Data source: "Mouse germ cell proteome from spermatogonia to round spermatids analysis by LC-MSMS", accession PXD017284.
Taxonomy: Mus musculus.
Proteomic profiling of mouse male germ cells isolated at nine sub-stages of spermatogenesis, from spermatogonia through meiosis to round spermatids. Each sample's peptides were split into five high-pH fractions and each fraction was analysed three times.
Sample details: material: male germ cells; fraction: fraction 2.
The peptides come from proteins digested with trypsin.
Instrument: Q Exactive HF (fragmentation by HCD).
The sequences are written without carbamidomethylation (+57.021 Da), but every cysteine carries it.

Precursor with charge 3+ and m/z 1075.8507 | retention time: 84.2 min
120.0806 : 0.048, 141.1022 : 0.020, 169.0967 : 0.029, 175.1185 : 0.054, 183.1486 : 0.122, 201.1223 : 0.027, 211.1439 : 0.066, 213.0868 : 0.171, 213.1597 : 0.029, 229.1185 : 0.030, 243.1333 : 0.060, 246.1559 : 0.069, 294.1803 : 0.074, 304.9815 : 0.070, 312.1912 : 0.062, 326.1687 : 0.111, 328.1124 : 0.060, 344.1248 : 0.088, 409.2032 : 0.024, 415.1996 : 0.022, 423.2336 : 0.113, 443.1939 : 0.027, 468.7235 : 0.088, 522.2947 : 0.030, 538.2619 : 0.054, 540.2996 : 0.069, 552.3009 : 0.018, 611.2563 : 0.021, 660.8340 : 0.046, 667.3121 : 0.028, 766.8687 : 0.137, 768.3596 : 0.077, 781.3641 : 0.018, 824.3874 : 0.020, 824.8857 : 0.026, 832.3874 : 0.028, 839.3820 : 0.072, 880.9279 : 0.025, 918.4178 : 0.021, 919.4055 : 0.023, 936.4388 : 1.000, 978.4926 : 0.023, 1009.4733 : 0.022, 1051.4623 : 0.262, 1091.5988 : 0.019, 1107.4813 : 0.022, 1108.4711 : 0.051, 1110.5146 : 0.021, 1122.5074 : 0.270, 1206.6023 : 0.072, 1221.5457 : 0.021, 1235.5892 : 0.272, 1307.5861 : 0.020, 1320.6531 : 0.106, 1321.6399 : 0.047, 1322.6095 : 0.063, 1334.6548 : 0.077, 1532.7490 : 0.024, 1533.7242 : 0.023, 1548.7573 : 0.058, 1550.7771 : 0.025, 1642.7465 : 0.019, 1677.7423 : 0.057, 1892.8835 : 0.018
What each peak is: 175.1185 y1; 423.2336 y3; 538.2619 y4; 667.3121 y5; 768.3596 y6; 839.3820 y7; 936.4388 y8; 468.7235 y8++; 1051.4623 y9; 1122.5074 y10; 1235.5892 y11; 1334.6548 y12; 229.1185 b2; 326.1687 b3; 540.2996 b5; 1206.6023 b11; 1548.7573 b14; 880.9279 b16++; 918.4178 y8-H2O; 919.4055 y8-NH3; 522.2947 b5-H2O; 201.1223 a2; 141.1022 PA-CO internal; 169.0967 PA internal; 183.1486 PL-CO internal; 211.1439 PL internal; 213.0868 DP internal; 213.1597 VL internal; 294.1803 PLT-H2O internal; 312.1912 PLT internal; 328.1124 DPD internal; 344.1248 PDM internal; 443.1939 PDMV internal; 120.0806 imm(F)
Suggested sequence: IDPLTLDGLHMLNDPDMVLADPATEDTFR (near certain, 98%)
PTMs: none
Precursor mass error: -2.1 ppm
From protein: CREB-regulated transcription coactivator 1 (Crtc1, Q68ED7)
Species: Mus musculus
Precursor neutral mass: 3224.530 Da
Residues whose order the peaks leave open: I1-D2, L4-T5, L6-M11, L12-D14, P15-D16, T27-F28